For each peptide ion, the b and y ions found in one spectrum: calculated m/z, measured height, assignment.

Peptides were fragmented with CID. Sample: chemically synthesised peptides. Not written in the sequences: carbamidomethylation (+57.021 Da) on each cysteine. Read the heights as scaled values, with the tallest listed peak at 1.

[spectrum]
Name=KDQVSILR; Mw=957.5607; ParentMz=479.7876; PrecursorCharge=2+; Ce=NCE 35
175.119:0.08 <y1>
236.132:0.01 <b4^2>
244.129:0.04 <b2>
279.648:0.01 <b5^2>
288.203:0.08 <y2>
294.197:0.01 <y5^2>
336.190:0.01 <b6^2>
358.227:0.01 <y6^2>
372.188:0.04 <b3>
392.732:0.02 <b7^2>
401.287:0.05 <y3>
471.256:1.00 <b4>
488.319:0.15 <y4>
558.288:0.03 <b5>
587.388:0.18 <y5>
671.372:0.02 <b6>
715.446:0.16 <y6>
784.456:0.05 <b7>
830.473:0.39 <y7>

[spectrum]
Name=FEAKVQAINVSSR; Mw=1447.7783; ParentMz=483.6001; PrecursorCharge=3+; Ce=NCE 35
175.095:0.01 <y3^2>
175.119:0.01 <y1>
224.629:0.01 <y4^2>
262.151:0.04 <y2>
277.118:0.26 <b2>
281.651:0.06 <y5^2>
288.163:0.01 <b5^2>
338.193:0.05 <y6^2>
348.155:0.03 <b3>
349.183:0.40 <y3>
352.192:0.02 <b6^2>
373.711:0.04 <y7^2>
387.711:0.17 <b7^2>
437.741:0.01 <y8^2>
444.253:0.32 <b8^2>
448.251:0.26 <y4>
476.250:0.01 <b4>
487.275:0.01 <y9^2>
501.274:0.17 <b9^2>
550.809:0.20 <b10^2>
551.322:0.20 <y10^2>
562.294:0.89 <y5>
575.319:0.02 <b5>
586.841:1.00 <y11^2>
594.325:0.02 <b11^2>
637.841:0.01 <b12^2>
651.362:0.12 <y12^2>
675.378:0.05 <y6>
703.377:0.04 <b6>
746.416:0.04 <y7>
774.414:0.32 <b7>
874.474:0.01 <y8>
887.499:0.07 <b8>
973.543:0.01 <y9>
1001.541:0.02 <b9>

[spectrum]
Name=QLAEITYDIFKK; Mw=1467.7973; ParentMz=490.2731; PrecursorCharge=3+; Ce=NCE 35
147.113:0.02 <y1>
211.642:0.01 <y3^2>
242.150:0.02 <b2>
268.184:0.14 <y4^2>
275.208:0.02 <y2>
313.187:0.01 <b3>
325.697:0.07 <y5^2>
407.229:0.23 <y6^2>
422.276:0.14 <y3>
442.230:0.03 <b4>
457.753:0.47 <y7^2>
514.295:0.90 <y8^2>
535.360:0.12 <y4>
555.314:0.02 <b5>
578.816:0.44 <y9^2>
614.335:1.00 <y10^2>
650.387:0.25 <y5>
656.361:0.02 <b6>
661.853:0.15 <b11^2>
670.877:0.04 <y11^2>
813.451:0.21 <y6>
819.425:0.01 <b7>
914.498:0.04 <y7>
934.452:0.01 <b8>
1027.582:0.01 <y8>
1047.536:0.01 <b9>
1156.625:0.01 <y9>
1194.604:0.01 <b10>

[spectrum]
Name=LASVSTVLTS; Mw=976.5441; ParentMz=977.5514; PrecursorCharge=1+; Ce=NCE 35
272.160:0.01 <b3>
320.182:0.01 <y3>
371.229:0.03 <b4>
419.250:0.02 <y4>
458.261:0.02 <b5>
520.298:0.04 <y5>
559.309:0.11 <b6>
607.330:0.12 <y6>
658.377:0.37 <b7>
706.398:0.44 <y7>
771.461:0.41 <b8>
793.430:0.51 <y8>
864.467:0.01 <y9>
872.509:1.00 <b9>

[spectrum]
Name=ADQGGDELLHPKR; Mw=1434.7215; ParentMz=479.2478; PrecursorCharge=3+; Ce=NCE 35
175.119:0.01 <y1>
187.071:0.09 <b2>
200.637:0.01 <y3^2>
269.166:0.02 <y4^2>
303.214:0.01 <y2>
315.130:0.08 <b3>
325.708:0.01 <y5^2>
372.151:0.04 <b4>
382.250:0.03 <y6^2>
400.267:0.02 <y3>
429.173:0.01 <b5>
446.772:0.10 <y7^2>
504.285:0.06 <y8^2>
518.738:0.01 <b10^2>
532.796:0.23 <y9^2>
537.326:0.02 <y4>
544.200:0.01 <b6>
561.307:1.00 <y10^2>
625.336:0.47 <y11^2>
631.312:0.01 <b12^2>
673.242:0.01 <b7>
682.849:0.06 <y12^2>
763.494:0.01 <y6>
786.326:0.01 <b8>
892.536:0.01 <y7>
899.411:0.01 <b9>

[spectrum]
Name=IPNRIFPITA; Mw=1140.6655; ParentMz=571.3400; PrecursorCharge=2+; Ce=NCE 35
191.103:0.19 <y2>
211.144:0.09 <b2>
304.187:0.01 <y3>
325.187:0.01 <b3>
371.224:0.01 <b6^2>
401.239:0.62 <y4>
419.750:0.26 <b7^2>
466.272:0.01 <y8^2>
476.292:0.32 <b8^2>
481.288:0.03 <b4>
514.798:0.29 <y9^2>
526.816:0.66 <b9^2>
548.308:0.15 <y5>
594.372:0.14 <b5>
661.392:0.01 <y6>
741.441:1.00 <b6>
817.493:0.01 <y7>
838.493:0.05 <b7>
931.536:0.04 <y8>
951.577:0.57 <b8>
1028.589:0.02 <y9>
1052.625:0.01 <b9>

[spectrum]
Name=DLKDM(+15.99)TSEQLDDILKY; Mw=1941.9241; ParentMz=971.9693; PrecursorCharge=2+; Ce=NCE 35
310.176:0.10 <y2>
357.213:0.02 <b3>
423.260:0.09 <y3>
472.240:0.08 <b4>
504.274:0.01 <y8^2>
532.732:0.01 <b9^2>
536.344:0.13 <y4>
589.274:0.02 <b10^2>
612.311:0.01 <y10^2>
619.276:0.05 <b5>
646.787:0.02 <b11^2>
651.371:0.25 <y5>
704.301:0.07 <b12^2>
720.323:0.07 <b6>
736.353:0.01 <y12^2>
760.843:0.06 <b13^2>
766.398:0.14 <y6>
807.355:0.04 <b7>
817.385:0.06 <b14^2>
857.914:0.36 <y14^2>
879.482:0.12 <y7>
881.432:0.06 <b15^2>
914.456:1.00 <y15^2>
936.398:0.10 <b8>
1007.541:0.10 <y8>
1064.456:0.11 <b9>
1136.583:0.08 <y9>
1177.541:0.12 <b10>
1223.615:0.17 <y10>
1292.568:0.33 <b11>
1324.663:0.15 <y11>
1407.594:0.32 <b12>
1471.698:0.12 <y12>
1520.678:0.22 <b13>
1586.725:0.23 <y13>
1633.763:0.37 <b14>
1714.820:0.01 <y14>
1761.858:0.01 <b15>

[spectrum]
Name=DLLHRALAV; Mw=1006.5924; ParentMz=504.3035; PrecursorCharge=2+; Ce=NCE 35
189.123:0.08 <y2>
229.118:0.18 <b2>
265.176:0.01 <y5^2>
302.207:0.01 <y3>
318.185:0.04 <b5^2>
333.706:0.23 <y6^2>
342.202:0.03 <b3>
353.703:0.26 <b6^2>
373.245:0.02 <y4>
390.248:0.48 <y7^2>
410.245:0.62 <b7^2>
445.764:1.00 <b8^2>
446.790:0.22 <y8^2>
479.261:0.10 <b4>
529.346:0.23 <y5>
635.362:0.06 <b5>
666.405:0.53 <y6>
706.399:0.11 <b6>
779.489:0.16 <y7>
819.484:0.14 <b7>
890.521:0.04 <b8>
892.573:0.01 <y8>

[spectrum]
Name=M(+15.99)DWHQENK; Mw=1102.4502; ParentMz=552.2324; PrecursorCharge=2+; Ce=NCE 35
261.156:0.63 <y2>
263.070:0.21 <b2>
328.162:0.04 <y5^2>
390.198:0.28 <y3>
421.201:0.55 <y6^2>
422.158:0.21 <b6^2>
449.149:0.59 <b3>
478.715:0.27 <y7^2>
479.180:0.27 <b7^2>
518.257:0.71 <y4>
586.208:0.23 <b4>
655.316:0.68 <y5>
714.266:0.32 <b5>
841.395:0.44 <y6>
843.309:1.00 <b6>
956.422:0.06 <y7>
957.352:0.55 <b7>

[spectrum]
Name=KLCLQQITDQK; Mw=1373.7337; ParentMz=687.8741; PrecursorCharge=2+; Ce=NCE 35
242.186:0.02 <b2>
275.171:0.21 <y2>
322.183:0.01 <b5^2>
366.698:0.01 <y6^2>
386.213:0.01 <b6^2>
390.198:0.07 <y3>
402.217:0.05 <b3>
430.727:0.01 <y7^2>
442.755:0.01 <b7^2>
487.269:0.02 <y8^2>
491.246:0.20 <y4>
493.279:0.02 <b8^2>
515.301:0.05 <b4>
550.792:0.01 <b9^2>
567.285:0.03 <y9^2>
604.330:0.11 <y5>
614.821:0.01 <b10^2>
623.827:0.07 <y10^2>
643.360:0.10 <b5>
732.389:0.09 <y6>
771.418:0.07 <b6>
860.447:0.12 <y7>
884.502:0.25 <b7>
973.531:0.16 <y8>
985.550:0.12 <b8>
1100.577:1.00 <b9>
1133.562:0.27 <y9>
1228.635:0.11 <b10>
1246.646:0.20 <y10>

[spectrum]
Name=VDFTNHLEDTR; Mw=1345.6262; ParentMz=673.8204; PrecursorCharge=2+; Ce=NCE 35
215.103:0.01 <b2>
276.167:0.73 <y2>
317.164:0.01 <y5^2>
362.171:0.01 <b3>
385.693:0.01 <y6^2>
391.194:0.04 <y3>
414.206:0.01 <b7^2>
442.715:0.02 <y7^2>
463.219:0.02 <b4>
493.239:0.04 <y8^2>
520.236:0.09 <y4>
536.241:0.01 <b9^2>
566.773:0.58 <y9^2>
577.262:0.02 <b5>
624.286:0.10 <y10^2>
633.320:0.14 <y5>
714.321:0.08 <b6>
770.379:0.17 <y6>
827.405:0.10 <b7>
884.422:0.13 <y7>
956.447:0.07 <b8>
985.470:0.07 <y8>
1071.474:1.00 <b9>
1132.538:0.02 <y9>
1172.522:0.01 <b10>
1247.565:0.01 <y10>

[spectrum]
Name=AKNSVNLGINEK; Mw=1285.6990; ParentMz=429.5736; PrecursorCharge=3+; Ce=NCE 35
147.113:0.05 <y1>
195.603:0.01 <y3^2>
200.139:0.08 <b2>
201.111:0.02 <b4^2>
250.645:0.15 <b5^2>
252.145:0.03 <y4^2>
280.656:0.05 <y5^2>
307.666:0.08 <b6^2>
314.182:0.02 <b3>
337.198:0.17 <y6^2>
364.208:0.33 <b7^2>
390.198:0.32 <y3>
392.719:0.06 <b8^2>
394.219:0.34 <y7^2>
401.214:0.05 <b4>
443.753:0.01 <y8^2>
449.261:0.03 <b9^2>
487.269:0.01 <y9^2>
500.283:0.25 <b5>
503.282:0.29 <y4>
544.291:0.04 <y10^2>
560.304:1.00 <y5>
570.804:0.04 <b11^2>
608.338:0.02 <y11^2>
614.326:0.15 <b6>
673.388:0.20 <y6>
727.410:0.02 <b7>
784.431:0.03 <b8>
787.431:0.27 <y7>

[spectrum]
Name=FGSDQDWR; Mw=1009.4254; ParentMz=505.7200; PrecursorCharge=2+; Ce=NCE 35
175.119:0.04 <y1>
205.097:0.13 <b2>
292.129:0.05 <b3>
302.646:0.01 <y4^2>
361.198:1.00 <y2>
403.675:0.06 <y6^2>
407.156:0.19 <b4>
432.186:0.03 <y7^2>
476.225:0.12 <y3>
535.215:0.04 <b5>
604.284:0.23 <y4>
650.242:0.64 <b6>
719.311:0.14 <y5>
806.343:0.33 <y6>
836.321:0.03 <b7>
863.364:0.19 <y7>

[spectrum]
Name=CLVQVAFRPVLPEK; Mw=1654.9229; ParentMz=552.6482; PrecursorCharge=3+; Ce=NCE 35
187.108:0.01 <y3^2>
274.122:0.15 <b2>
276.155:0.01 <y2>
293.184:0.01 <y5^2>
373.190:0.19 <b3>
373.208:0.19 <y3>
419.761:0.02 <y7^2>
486.292:0.02 <y4>
487.766:0.06 <b8^2>
501.249:0.02 <b4>
528.814:0.23 <y9^2>
536.292:0.02 <b9^2>
578.348:0.14 <y10^2>
585.361:0.01 <y5>
585.826:0.01 <b10^2>
600.317:0.02 <b5>
671.354:0.01 <b6>
682.413:0.07 <y6>
690.895:0.01 <b12^2>
691.911:1.00 <y12^2>
748.453:0.09 <y13^2>
755.416:0.01 <b13^2>
818.423:0.01 <b7>
838.515:0.01 <y7>
974.524:0.01 <b8>
985.583:0.01 <y8>
1056.620:0.01 <y9>
1155.688:0.01 <y10>
1170.645:0.01 <b10>
1283.729:0.01 <b11>
1283.747:0.01 <y11>